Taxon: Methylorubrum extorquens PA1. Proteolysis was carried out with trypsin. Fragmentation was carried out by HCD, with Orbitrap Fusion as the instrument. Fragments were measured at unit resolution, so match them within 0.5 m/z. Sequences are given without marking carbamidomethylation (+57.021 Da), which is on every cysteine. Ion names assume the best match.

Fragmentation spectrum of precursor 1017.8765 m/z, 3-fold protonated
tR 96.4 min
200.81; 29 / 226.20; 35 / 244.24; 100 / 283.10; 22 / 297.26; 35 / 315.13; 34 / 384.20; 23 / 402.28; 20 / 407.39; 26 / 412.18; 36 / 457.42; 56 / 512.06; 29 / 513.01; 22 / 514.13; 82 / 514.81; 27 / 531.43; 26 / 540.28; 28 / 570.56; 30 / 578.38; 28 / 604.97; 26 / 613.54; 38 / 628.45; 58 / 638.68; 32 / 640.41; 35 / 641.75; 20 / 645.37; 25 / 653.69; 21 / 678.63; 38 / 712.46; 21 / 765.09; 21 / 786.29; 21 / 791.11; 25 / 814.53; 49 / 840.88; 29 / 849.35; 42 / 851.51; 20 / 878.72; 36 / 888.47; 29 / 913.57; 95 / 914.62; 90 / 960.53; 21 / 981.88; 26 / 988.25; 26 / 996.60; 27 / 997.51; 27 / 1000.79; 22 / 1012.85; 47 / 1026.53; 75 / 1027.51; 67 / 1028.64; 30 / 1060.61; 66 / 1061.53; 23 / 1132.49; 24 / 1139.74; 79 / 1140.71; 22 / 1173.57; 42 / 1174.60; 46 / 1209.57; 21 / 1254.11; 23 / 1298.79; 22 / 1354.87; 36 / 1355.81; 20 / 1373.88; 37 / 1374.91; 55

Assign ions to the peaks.
226.20 -> y2-H2O, 244.24 -> y2, 297.26 -> y3-H2O, 402.28 -> y4, 457.42 -> b9^2+, 514.13 -> b10^2+, 531.43 -> y5, 570.56 -> b11^2+, 628.45 -> b6, 814.53 -> b8, 849.35 -> y17^2+, 888.47 -> y8, 913.57 -> b9 or y19^2+, 996.60 -> b21^2+, 1026.53 -> b10, 1060.61 -> y10, 1061.53 -> y10 M+1, 1139.74 -> b11, 1140.71 -> b11 M+1, 1173.57 -> y11, 1354.87 -> b14, 1373.88 -> y13

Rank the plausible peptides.
1. RAAITDADVILSAGPAGVSILTAEDLESAPK (99%)

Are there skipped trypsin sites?
1, C-terminal to R1.